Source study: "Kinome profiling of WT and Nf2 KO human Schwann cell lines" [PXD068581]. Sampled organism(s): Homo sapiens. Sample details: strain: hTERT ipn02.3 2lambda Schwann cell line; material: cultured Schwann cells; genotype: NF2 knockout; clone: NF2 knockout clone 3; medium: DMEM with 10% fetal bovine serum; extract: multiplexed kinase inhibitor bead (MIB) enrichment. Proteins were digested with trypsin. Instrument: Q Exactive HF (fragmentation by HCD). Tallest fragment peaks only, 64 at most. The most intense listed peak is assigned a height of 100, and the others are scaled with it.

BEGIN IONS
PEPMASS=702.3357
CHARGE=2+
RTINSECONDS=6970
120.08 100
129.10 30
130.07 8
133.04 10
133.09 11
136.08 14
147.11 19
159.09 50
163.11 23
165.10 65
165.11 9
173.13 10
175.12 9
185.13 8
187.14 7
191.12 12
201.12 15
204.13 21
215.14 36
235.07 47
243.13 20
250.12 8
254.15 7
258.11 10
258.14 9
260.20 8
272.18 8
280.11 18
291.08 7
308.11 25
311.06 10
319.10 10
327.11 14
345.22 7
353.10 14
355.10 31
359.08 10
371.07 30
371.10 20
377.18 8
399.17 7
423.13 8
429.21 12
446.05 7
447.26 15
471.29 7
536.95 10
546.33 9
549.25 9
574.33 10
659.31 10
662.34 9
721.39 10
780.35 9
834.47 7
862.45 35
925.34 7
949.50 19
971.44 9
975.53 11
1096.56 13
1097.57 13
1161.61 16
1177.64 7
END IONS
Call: FC(+57.02)FDLFQEIGK
Conf.: very high, 99%
Alternatives: none
Mods: carbamidomethylation on C2; Calculated monoisotopic mass: 1402.6591 Da; Share of listed intensity explained: 28%; Cleavages seen: 6 of 10; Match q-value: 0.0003; Protein match: Serpin B12 (SERPINB12, Q96P63); Taxon: Homo sapiens; Observed mass: 1402.657 Da
Fragment assignments: imm(F) (120.08) | y1-H2O+ (129.10) | b2+ (308.11) | y2+ (204.13) | y8+ (949.50) | y1+ (147.11) | a2+ (280.11) | y9+ isotope (1097.57) | y9+ (1096.56) | imm(C(cam)) (133.04) | y6+ (721.39) | int. C(+57.02)FD (423.13) | y7+ (834.47)